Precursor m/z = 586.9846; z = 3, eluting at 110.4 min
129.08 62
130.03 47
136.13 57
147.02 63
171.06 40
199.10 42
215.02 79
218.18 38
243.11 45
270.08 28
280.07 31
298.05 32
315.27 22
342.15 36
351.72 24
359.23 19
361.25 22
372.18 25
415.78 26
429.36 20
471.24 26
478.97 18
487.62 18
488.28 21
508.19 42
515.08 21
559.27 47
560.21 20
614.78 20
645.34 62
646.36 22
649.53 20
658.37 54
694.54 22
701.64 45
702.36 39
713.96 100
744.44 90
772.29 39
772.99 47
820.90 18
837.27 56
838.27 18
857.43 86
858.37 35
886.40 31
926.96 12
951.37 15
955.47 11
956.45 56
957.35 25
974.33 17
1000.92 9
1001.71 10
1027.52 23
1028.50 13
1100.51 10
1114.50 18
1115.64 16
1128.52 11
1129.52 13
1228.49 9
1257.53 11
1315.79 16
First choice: ESVQSNSAVLVHFTLK
Estimated confidence: 99%
Theoretical neutral mass: 1757.9312 Da | Stretches of unproven order: E1-S2, V3-Q4, N6-S7, T14-L15
Annotation: 129.08: y1-H2O; 147.02: y1; 243.11: y2-NH3; 298.05: b3-H2O; 361.25: y3; 429.36: y7++; 478.97: y8++; 508.19: y4; 515.08: y14+++; 614.78: y11++; 645.34: y5; 646.36: y5 isotope; 649.53: y12-H2O++; 658.37: y12++; 744.44: y6; 772.29: y14++; 857.43: y7; 858.37: y7 isotope; 956.45: y8; 957.35: y8 isotope; 1027.52: y9; 1028.50: y9 isotope; 1114.50: b11 or y10; 1228.49: y11; 1315.79: y12

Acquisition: Digestion protease: trypsin. Instrument: Orbitrap Fusion, HCD. Fragment tolerance: 0.5 m/z.